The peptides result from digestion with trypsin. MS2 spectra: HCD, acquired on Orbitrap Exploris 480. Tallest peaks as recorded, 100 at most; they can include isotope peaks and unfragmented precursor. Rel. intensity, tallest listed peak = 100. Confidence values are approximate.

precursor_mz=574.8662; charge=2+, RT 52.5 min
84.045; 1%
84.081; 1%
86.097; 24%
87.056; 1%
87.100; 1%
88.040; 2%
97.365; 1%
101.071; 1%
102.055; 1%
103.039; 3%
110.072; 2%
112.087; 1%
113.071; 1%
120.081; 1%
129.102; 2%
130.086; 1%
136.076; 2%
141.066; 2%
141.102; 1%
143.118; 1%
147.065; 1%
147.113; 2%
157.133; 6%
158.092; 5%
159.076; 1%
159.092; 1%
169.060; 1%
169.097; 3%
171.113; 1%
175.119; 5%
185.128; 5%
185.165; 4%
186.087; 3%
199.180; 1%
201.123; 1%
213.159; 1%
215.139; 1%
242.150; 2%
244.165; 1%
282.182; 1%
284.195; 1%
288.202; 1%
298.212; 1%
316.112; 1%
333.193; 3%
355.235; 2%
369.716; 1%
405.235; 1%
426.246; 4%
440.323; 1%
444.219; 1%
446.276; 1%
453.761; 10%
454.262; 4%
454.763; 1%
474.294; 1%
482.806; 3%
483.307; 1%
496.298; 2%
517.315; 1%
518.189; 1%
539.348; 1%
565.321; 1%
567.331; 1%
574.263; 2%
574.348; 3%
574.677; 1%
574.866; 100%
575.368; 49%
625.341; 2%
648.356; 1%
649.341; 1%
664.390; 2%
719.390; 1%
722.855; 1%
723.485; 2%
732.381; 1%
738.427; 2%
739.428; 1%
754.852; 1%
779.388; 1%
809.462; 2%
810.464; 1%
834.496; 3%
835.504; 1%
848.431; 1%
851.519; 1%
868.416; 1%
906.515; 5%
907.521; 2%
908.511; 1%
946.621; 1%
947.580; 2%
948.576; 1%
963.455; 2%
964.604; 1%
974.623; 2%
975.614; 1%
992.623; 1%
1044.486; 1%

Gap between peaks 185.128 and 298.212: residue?
The distance between the peaks is 113.084, which fits the residue mass of leucine or isoleucine (L/I), 113.084.

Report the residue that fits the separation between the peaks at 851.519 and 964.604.
The interval measures 113.085 and matches leucine or isoleucine (L/I), residue mass 113.084.

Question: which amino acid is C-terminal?
Arginine, written R.

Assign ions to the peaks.
86.097 immonium L/I, 87.100 immonium L/I isotope, 112.087 immonium R-NH3, 143.118 LG-CO internal, 157.133 a2+, 158.092 y1-NH3+, 171.113 LG internal, 175.119 y1+, 185.128 b2+, 185.165 LV-CO internal, 213.159 LV internal, 284.195 ILG internal, 298.212 b3+, 355.235 b4+, 426.246 y4+, 474.294 y9-NH3++, 482.806 y9++, 483.307 y9++ isotope, 539.348 y10++, 565.321 y5-NH3+, 574.866 precursor++, 575.368 precursor++ isotope, 664.390 y6-NH3+, 723.485 b7+, 834.496 y8-NH3+, 835.504 y8-NH3+ isotope, 851.519 y8+, 946.621 a10+, 947.580 y9-NH3+, 948.576 y9-NH3+ isotope, 964.604 y9+, 974.623 b10+

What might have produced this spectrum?
AILGLVRPPGR [almost certain]

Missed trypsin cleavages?
Missed sites: 0.

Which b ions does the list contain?
b2, b3, b4, b7 and b10.